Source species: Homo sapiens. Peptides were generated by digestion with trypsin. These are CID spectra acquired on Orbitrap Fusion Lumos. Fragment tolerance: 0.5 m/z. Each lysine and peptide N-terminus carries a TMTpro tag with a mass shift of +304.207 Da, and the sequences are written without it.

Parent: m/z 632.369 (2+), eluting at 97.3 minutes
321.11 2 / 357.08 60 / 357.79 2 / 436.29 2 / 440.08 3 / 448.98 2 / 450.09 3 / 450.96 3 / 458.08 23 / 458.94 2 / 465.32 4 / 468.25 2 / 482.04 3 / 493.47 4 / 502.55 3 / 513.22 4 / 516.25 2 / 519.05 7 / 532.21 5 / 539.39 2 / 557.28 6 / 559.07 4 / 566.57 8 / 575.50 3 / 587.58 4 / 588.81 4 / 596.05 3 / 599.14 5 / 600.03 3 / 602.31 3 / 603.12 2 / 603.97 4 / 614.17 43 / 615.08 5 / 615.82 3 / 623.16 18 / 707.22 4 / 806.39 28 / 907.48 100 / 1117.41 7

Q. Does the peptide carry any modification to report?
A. No, none.

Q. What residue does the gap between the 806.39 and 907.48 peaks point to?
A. The spacing of 101.09 matches threonine (T), whose residue mass is 101.05.

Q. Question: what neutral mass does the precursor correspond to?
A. With 1.00728 as the proton mass, (m/z − 1.00728) × 2 = 1262.723 Da.

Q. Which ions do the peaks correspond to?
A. y3 = 357.08, y4-H2O = 440.08, y4 = 458.08, y4 iso1 = 458.94, a2 = 465.32, y5 = 557.28, p-H2O++ = 623.16, b4 = 707.22, b5 = 806.39, b6 = 907.48, b8 = 1117.41

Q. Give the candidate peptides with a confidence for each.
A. GMTLVTPLQ (very high, 99%)

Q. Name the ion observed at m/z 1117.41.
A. The ion b8 accounts for m/z 1117.41: the first 8 residues (GMTLVTPL), charge 1+.

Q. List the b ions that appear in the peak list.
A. b4, b5, b6 and b8.

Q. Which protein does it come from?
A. ATP-dependent RNA helicase A (DHX9, Q08211), residues 1058 to 1066.

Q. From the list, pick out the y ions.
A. y3, y4 and y5.